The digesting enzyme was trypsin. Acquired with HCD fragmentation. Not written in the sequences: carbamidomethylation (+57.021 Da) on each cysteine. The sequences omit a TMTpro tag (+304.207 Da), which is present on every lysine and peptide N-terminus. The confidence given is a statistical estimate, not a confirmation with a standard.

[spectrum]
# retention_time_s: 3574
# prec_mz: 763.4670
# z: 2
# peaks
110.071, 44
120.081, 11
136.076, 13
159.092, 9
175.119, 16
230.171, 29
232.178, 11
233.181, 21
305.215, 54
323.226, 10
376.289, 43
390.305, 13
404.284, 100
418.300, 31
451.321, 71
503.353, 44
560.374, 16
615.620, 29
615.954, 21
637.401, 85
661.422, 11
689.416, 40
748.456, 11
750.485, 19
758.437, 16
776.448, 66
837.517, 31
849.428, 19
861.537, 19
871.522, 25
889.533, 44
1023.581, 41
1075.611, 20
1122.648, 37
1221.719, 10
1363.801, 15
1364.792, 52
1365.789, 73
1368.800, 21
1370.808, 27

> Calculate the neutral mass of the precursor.
1524.919 Da, i.e. (m/z − 1.00728) × 2.

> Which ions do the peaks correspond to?
159.092 imm(W); 305.215 tag ion; 376.289 a1; 404.284 b1; 451.321 y1; 503.353 b2; 560.374 b3; 637.401 y2; 661.422 a4; 689.416 b4; 748.456 a5; 750.485 y3; 758.437 b5-H2O; 776.448 b5; 837.517 y4; 861.537 a6; 871.522 b6-H2O; 889.533 b6; 1023.581 y6; 1075.611 b7; 1122.648 y7

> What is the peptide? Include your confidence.
VVGESIWK 99%

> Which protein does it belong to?
Sortilin-related receptor (SORL1, Q92673), residues 1594 to 1601.

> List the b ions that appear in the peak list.
b1, b2, b3, b4, b5, b6 and b7.